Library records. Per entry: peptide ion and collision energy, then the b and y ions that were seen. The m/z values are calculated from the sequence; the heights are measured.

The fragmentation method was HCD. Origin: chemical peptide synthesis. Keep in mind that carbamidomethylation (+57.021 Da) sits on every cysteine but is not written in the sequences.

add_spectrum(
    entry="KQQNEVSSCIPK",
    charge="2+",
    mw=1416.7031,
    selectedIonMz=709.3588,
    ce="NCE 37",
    mz=[244.166, 147.113, 727.373, 691.344, 628.305, 1061.468, 257.161, 1033.498, 901.437, 790.413, 385.219, 357.250, 814.405, 407.706, 604.312, 1174.552, 1161.557, 919.455, 517.280, 636.306, 364.190, 1289.615, 499.262, 1271.605, 451.222, 460.231, 531.238],
    I=[100, 17, 10, 9, 9, 8, 7, 5, 5, 5, 4, 4, 4, 4, 4, 4, 4, 3, 2, 2, 2, 1, 1, 1, 1, 1, 1],
    annotation=["y2+", "y1+", "b6+", "y6+", "b5+", "b9+", "b2+", "y9+", "b8+", "y7+", "b3+", "y3+", "b7+", "b7++", "y5+", "b10+", "y10+", "y8+", "y4+", "b11++", "b6++", "y11+", "b4+", "b11+", "b8++", "y8++", "b9++"]
)

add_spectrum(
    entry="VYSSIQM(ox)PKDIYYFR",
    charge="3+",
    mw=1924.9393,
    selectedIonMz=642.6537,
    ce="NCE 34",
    mz=[1101.573, 832.411, 648.314, 761.398, 876.421, 876.425, 175.119, 263.139, 745.379, 485.251, 788.895, 913.943, 551.290, 688.837, 1248.608, 624.808, 322.187, 1004.520, 350.171, 583.282],
    I=[100, 38, 32, 31, 30, 30, 28, 23, 13, 11, 10, 9, 9, 9, 9, 8, 7, 6, 4, 4],
    annotation=["y8+", "y13++", "y4+", "y5+", "b14++", "y6+", "y1+", "b2+", "y11++", "y3+", "y12++", "y14++", "y8++", "y10++", "y9+", "y9++", "y2+", "y7+", "b3+", "b10++"]
)

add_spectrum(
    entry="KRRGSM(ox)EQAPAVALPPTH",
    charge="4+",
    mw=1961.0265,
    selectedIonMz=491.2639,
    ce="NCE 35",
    mz=[451.230, 614.814, 699.867, 664.349, 156.077, 530.769, 354.177, 354.182, 226.119, 615.828, 564.314, 569.310, 257.124, 495.251, 579.296, 635.351, 431.222, 386.533, 756.409, 282.661, 330.503, 734.420, 410.212, 129.066],
    I=[100, 77, 43, 41, 38, 31, 23, 23, 18, 15, 7, 7, 7, 6, 6, 5, 3, 3, 2, 2, 2, 1, 1, 1],
    annotation=["y4+", "b11++", "b13++", "b12++", "y1+", "b9++", "y3+", "b9+++", "y4++", "y12++", "y5+", "b16+++", "y2+", "b8++", "b10++", "y6+", "b7++", "b10+++", "b14++", "y5++", "b8+++", "y7+", "b11+++", "y2++"]
)

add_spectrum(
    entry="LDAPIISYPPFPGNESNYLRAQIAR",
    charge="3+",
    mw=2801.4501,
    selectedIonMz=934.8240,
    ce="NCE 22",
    mz=[965.500, 1090.548, 1047.032, 873.472, 510.292, 623.376, 1147.090, 397.208, 710.408, 916.974, 794.913, 300.155, 229.118, 1252.158, 1203.632, 1222.616, 970.524, 1214.646, 1287.677, 868.447, 746.387, 175.119, 660.855, 558.336],
    I=[100, 28, 16, 13, 13, 12, 10, 6, 6, 5, 4, 3, 2, 2, 2, 1, 1, 1, 1, 1, 1, 1, 1, 1],
    annotation=["y17++", "y19++", "y18++", "b8+", "b5+", "b6+", "y20++", "b4+", "b7+", "y16++", "y14++", "b3+", "b2+", "y22++", "y21++", "b22++", "b9+", "b11+", "y23++", "y15++", "y13++", "y1+", "y11++", "y5+"]
)

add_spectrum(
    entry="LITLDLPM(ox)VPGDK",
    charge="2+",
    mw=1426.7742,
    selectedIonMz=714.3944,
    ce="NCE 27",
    mz=[759.371, 1201.613, 987.482, 416.214, 227.175, 872.455, 328.223, 1100.566, 556.334, 601.310, 669.418, 1012.575, 515.282, 319.161, 441.307, 380.189, 662.318, 913.506, 436.731, 550.786, 657.852, 147.113],
    I=[100, 78, 67, 61, 40, 30, 27, 26, 22, 10, 9, 5, 5, 3, 3, 3, 3, 2, 1, 1, 1, 1],
    annotation=["y7+", "y11+", "y9+", "y4+", "b2+", "y8+", "b3+", "y10+", "b5+", "y11++", "b6+", "b9+", "y5+", "y3+", "b4+", "y7++", "y6+", "b8+", "y8++", "y10++", "y12++", "y1+"]
)

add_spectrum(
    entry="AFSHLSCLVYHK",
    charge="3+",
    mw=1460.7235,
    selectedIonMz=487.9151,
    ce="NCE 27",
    mz=[622.316, 546.303, 447.235, 695.850, 803.350, 578.800, 284.172, 219.113, 659.388, 1019.534, 906.450, 916.435, 147.113, 556.288, 402.179, 819.418, 458.721, 453.729, 510.271, 443.204, 643.320, 1015.503, 273.655, 224.121],
    I=[100, 40, 39, 31, 20, 20, 18, 17, 16, 16, 16, 11, 8, 7, 7, 4, 3, 3, 3, 3, 3, 2, 2, 2],
    annotation=["y10++", "y4+", "y3+", "y11++", "b7+", "y9++", "y2+", "b2+", "y5+", "y8+", "y7+", "b8+", "y1+", "b5+", "b7++", "y6+", "b8++", "y7++", "y8++", "b4+", "b6+", "b9+", "y4++", "y3++"]
)

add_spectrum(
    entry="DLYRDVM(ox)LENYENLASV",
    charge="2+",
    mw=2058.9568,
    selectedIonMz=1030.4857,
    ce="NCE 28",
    mz=[892.912, 1151.540, 1151.558, 909.413, 909.431, 714.827, 1022.498, 1265.583, 762.378, 205.118, 1557.689, 633.295, 1428.646, 1671.732, 779.348, 548.283, 663.310, 836.370, 576.274, 229.118, 118.086],
    I=[100, 93, 93, 66, 66, 62, 57, 54, 40, 37, 34, 22, 22, 21, 19, 17, 15, 12, 12, 11, 3],
    annotation=["b14++", "b9+", "y10+", "b7+", "y8+", "b11++", "b8+", "b10+", "b6+", "y2+", "b12+", "b10++", "b11+", "b13+", "b12++", "b4+", "b5+", "b13++", "b9++", "b2+", "y1+"]
)

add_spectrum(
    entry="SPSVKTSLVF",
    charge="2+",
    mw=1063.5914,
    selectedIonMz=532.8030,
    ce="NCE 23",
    mz=[166.086, 899.520, 800.451, 450.263, 265.155, 880.514, 185.092, 400.729, 489.287, 694.413, 793.482, 371.193, 499.287, 272.124, 687.367, 440.761],
    I=[100, 48, 40, 26, 17, 12, 8, 8, 7, 6, 3, 3, 2, 1, 1, 1],
    annotation=["y1+", "b9+", "b8+", "b9++", "y2+", "y8+", "b2+", "b8++", "y9++", "y6+", "y7+", "b4+", "b5+", "b3+", "b7+", "y8++"]
)